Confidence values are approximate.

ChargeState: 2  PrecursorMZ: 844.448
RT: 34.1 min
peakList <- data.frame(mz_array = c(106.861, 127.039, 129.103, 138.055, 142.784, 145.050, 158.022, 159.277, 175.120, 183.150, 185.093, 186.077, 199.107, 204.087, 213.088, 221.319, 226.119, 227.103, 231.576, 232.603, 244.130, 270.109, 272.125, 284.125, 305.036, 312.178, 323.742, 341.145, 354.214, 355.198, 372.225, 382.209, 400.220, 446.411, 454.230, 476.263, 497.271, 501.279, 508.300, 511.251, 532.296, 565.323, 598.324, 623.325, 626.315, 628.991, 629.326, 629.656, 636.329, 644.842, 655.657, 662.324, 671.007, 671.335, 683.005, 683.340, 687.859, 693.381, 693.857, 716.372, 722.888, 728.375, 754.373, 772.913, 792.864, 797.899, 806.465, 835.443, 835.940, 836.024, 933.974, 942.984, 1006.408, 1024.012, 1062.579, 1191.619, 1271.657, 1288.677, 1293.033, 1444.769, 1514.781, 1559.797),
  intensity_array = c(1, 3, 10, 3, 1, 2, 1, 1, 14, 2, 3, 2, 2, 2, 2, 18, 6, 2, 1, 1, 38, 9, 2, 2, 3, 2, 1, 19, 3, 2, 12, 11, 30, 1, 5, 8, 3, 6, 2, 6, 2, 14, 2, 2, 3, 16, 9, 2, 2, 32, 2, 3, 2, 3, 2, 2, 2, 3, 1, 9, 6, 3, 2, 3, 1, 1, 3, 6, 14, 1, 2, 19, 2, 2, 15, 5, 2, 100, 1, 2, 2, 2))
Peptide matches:
1) KDGVPEGAQLQGPVHR | very strong, 99%
Mods: none
Monoisotopic mass: 1686.8802 Da
Explained intensity: 61%
Source protein: Y-box-binding protein 3 (YBX3, P16989)
Protein positions: 268-283
Organism: Homo sapiens
Observed mass: 1686.881 Da
What each peak is:
175.12  y1
226.12  b2-H2O
227.10  b2-NH3
244.13  b2
272.13  internal-DGV
284.13  b3-NH3
312.18  y2
372.23  a4
382.21  b4-H2O
400.22  b4
497.27  b5
508.30  y4
565.32  y5
598.32  a6
626.32  b6
636.33  y12-NH3^2+
644.84  y12^2+
683.34  b7
693.38  y6
722.89  y14^2+
754.37  b8
806.47  y7
835.44  p-H2O^2+
835.94  p-NH3^2+
1062.58  y10
1191.62  y11
1271.66  y12-NH3
1288.68  y12
1444.77  y14
1559.80  y15

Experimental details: Source organism: Homo sapiens. Recorded for this sample: material: bladder tissue; method: LC-MS/MS, Q Exactive HF. MS/MS fragmentation: HCD.